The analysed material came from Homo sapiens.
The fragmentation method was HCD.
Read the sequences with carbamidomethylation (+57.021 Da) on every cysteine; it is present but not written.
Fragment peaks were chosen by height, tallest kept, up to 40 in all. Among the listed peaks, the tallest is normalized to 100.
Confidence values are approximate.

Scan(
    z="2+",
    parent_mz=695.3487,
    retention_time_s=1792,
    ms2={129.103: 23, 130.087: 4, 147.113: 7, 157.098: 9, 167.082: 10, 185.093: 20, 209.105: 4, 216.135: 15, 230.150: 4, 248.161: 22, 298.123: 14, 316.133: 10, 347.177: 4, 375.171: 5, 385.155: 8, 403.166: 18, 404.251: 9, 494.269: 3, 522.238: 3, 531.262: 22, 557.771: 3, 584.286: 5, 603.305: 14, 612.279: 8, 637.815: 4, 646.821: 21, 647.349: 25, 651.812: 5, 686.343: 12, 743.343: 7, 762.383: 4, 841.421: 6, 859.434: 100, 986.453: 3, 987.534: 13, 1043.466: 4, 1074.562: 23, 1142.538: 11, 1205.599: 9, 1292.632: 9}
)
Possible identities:
1) PSMSKPDGWGVTK	99%
PTMs: none
Molecular formula: C61H96N16O19S
Theoretical neutral mass: 1388.6758 Da
Neutral mass: 1388.683 Da
Order not shown by the fragments: G8-W9
Explained peaks: 129.103: y1-H2O | 130.087: y1-NH3 | 147.113: y1 | 157.098: a2 | 167.082: b2-H2O | 185.093: b2 | 216.135: internal SK | 230.150: y2-H2O | 248.161: y2 | 298.123: b3-H2O | 316.133: b3 | 347.177: internal MSK | 375.171: a4 | 385.155: b4-H2O | 403.166: b4 | 404.251: y4 | 494.269: y9++ | 522.238: b10++ | 531.262: b5 | 603.305: y11++ | 612.279: internal PDGWGV | 637.815: y12-H2O++ | 646.821: y12++ | 647.349: y6 | 686.343: p-H2O++ | 743.343: b7 | 762.383: y7 | 841.421: y8-H2O | 859.434: y8 | 986.453: b9 | 987.534: y9 | 1043.466: b10 | 1074.562: y10 | 1142.538: b11 | 1205.599: y11 | 1292.632: y12